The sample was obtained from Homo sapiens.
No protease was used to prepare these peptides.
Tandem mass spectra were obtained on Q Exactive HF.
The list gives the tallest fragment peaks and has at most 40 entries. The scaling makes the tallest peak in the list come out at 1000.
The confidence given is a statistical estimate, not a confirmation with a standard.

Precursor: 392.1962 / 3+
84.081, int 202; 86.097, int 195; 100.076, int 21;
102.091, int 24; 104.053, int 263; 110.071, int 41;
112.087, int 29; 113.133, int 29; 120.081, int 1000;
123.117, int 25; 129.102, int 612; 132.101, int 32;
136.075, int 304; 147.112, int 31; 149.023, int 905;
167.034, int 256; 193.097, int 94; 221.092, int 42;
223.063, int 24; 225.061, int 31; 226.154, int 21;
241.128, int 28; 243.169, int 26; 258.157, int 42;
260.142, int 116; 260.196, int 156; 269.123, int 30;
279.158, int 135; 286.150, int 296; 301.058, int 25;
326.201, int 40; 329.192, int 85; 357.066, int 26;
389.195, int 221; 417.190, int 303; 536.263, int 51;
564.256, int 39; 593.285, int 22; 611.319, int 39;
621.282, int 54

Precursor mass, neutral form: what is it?
Multiplying (m/z − 1.00728) by 3 gives a neutral mass of 1173.567 Da.

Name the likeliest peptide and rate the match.
REMFGYMKL - 99%

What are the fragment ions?
- 120.081: imm F
- 136.075: imm Y
- 417.190: b3+
- 286.150: b2+
- 104.053: imm M
- 389.195: a3+
- 84.081: imm K-NH3
- 86.097: imm L/I
- 260.196: y2+
- 260.142: internal MK
- 193.097: internal GY-CO
- 621.282: b5+
- 536.263: a4+
- 221.092: internal GY
- 258.157: a2+
- 564.256: b4+
- 611.319: y5+
- 132.101: y1+
- 269.123: b2-NH3+
- 112.087: imm R-NH3
- 243.169: y2-NH3+
- 593.285: a5+

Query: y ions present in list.
y1, y2 and y5.

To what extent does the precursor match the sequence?
We calculate m/z 392.1964, so the error is -0.6 ppm.